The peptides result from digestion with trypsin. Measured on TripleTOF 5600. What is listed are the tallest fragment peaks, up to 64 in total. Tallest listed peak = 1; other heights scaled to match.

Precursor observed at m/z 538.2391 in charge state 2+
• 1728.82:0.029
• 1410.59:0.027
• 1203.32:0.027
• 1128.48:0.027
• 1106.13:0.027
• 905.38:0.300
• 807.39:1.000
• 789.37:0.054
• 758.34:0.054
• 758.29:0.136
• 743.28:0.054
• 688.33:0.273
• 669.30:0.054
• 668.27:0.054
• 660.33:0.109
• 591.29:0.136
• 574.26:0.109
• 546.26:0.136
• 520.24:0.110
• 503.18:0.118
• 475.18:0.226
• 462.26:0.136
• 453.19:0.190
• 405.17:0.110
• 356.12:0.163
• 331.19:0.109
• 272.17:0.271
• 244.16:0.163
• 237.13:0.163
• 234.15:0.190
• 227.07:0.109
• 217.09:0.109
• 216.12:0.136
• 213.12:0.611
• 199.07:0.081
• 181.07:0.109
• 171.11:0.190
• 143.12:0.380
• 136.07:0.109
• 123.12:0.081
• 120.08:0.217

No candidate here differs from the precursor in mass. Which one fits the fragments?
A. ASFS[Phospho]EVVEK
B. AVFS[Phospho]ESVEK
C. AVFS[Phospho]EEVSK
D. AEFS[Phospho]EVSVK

Answer: C

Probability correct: 99%
Annotation:
Imm-F	120.08
a(2)	143.12
b(2)	171.11
y(2)	234.15
y(7)^2+	453.19
y(4)	462.26
y(5)	591.29
y(6)-H3PO4	660.33
b(6)	743.28
y(6)	758.29
y(7)-H3PO4	807.39
y(7)	905.38